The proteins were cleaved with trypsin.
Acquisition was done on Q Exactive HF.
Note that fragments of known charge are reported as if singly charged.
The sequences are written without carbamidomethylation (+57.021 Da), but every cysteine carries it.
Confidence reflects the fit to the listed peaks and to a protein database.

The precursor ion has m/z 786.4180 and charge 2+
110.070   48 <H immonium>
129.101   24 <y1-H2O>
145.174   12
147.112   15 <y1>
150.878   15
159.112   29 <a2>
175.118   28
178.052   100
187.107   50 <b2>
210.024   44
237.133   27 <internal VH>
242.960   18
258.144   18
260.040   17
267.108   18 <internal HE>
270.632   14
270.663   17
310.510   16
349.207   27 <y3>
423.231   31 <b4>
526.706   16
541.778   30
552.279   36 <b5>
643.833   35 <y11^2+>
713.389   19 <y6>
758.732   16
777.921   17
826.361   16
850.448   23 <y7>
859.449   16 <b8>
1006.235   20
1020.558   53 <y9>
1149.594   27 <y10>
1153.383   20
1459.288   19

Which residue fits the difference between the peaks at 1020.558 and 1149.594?
The spacing comes out at 129.036. That corresponds to glutamate (E), residue mass 129.043.

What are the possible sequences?
#1 SVVHEGLHNHLTTK (confidence 99%)

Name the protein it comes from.
Ig-like domain-containing protein (Q9D8L4), residues 452 to 465; the same sequence is also encoded elsewhere (other genes: 3).

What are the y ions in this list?
y1, y3, y6, y7, y9, y10 and y11.

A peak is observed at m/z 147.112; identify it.
The identity of the m/z 147.112 peak is y1: the last residue (K), charge 1+.

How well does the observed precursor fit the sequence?
The expected m/z is 786.4181, making the error -0.1 ppm.